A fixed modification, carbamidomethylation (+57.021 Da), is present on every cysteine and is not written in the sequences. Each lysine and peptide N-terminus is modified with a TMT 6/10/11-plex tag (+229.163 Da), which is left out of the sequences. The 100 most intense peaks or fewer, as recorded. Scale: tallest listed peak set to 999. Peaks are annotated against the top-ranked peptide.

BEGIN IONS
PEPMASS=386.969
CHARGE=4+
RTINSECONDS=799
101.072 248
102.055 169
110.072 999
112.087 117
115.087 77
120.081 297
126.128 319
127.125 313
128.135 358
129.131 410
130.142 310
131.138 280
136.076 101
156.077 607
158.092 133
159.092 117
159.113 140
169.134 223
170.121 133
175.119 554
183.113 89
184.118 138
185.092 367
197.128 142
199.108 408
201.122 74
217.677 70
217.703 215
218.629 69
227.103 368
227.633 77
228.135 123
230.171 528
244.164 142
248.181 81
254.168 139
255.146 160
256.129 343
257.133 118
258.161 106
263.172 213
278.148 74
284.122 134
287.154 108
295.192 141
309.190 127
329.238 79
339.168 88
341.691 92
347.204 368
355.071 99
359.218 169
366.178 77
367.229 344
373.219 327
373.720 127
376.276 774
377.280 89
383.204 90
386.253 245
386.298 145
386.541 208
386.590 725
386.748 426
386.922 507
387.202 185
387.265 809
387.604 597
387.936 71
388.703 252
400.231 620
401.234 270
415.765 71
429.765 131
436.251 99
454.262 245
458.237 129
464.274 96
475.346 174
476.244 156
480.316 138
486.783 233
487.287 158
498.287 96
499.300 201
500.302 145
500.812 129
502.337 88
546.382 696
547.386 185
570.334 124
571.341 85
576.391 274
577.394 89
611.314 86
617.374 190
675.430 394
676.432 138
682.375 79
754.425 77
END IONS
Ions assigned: y1 = 175.119; y3 = 347.204; y4 = 476.244; y5^2+ = 287.154; b1 = 367.229; b1^2+ = 184.118; b2 = 480.316; b3 = 617.374; b3^2+ = 309.190; b4^2+ = 373.219; b5^2+ = 429.765; b6^2+ = 486.783; y1-NH3 = 158.092; y4-H2O = 458.237; y5-H2O^2+ = 278.148; imm Q = 101.072; imm E = 102.055; imm H = 110.072; imm R-NH3 = 112.087; whole tag = 230.171; reporter = 126.128; reporter = 127.125; reporter = 128.135; reporter = 129.131; reporter = 130.142; reporter = 131.138; b4^2+ 13C = 373.720; b6^2+ 13C = 487.287
Call: HLHQLNPEATR, confident
PTMs: only the fixed ones | Chemical formula: C64[13C]4H110N21[15N]O19 | Monoisotopic mass: 1543.8422 Da | Explained intensity: 33% | Order not shown by the fragments: A9-T10

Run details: Species of origin: Rattus norvegicus. Conditions of this sample: material: adenohypophysis; multiplexed conditions: negative control and GnRH (gonadorelin) treated. The proteins were cleaved with trypsin. Fragmentation by HCD; spectra measured on Q Exactive HF.